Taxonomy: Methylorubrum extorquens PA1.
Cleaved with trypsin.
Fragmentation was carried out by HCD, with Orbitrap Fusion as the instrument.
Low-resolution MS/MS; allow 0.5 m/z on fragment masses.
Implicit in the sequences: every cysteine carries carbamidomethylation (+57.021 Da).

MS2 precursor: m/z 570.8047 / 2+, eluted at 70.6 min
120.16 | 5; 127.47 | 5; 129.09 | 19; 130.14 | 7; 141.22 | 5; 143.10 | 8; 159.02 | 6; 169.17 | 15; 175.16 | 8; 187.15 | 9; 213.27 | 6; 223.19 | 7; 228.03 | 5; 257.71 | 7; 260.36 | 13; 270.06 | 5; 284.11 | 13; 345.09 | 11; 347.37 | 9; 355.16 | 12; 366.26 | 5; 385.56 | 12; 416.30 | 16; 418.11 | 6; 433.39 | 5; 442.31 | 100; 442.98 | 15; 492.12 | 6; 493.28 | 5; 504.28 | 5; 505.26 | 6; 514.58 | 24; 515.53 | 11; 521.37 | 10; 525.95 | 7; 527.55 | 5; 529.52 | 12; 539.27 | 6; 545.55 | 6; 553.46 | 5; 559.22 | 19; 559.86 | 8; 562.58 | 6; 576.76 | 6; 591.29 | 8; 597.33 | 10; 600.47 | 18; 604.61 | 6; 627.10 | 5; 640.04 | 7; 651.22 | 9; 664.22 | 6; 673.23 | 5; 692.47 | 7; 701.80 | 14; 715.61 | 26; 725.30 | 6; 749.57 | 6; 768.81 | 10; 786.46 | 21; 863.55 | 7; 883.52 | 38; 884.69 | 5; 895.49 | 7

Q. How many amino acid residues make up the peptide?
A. Number of residues: 11.

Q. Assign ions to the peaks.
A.
175.16: y(1)
416.30: y(4)
600.47: y(6)
786.46: y(8)
883.52: y(9)
442.31: y(9)^2
159.02: b(1)
355.16: b(3)
725.30: b(7)
895.49: b(9)
884.69: y(9) isotope

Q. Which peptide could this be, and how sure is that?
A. [Carbamyl]-DVPADALAVAR - high, 90%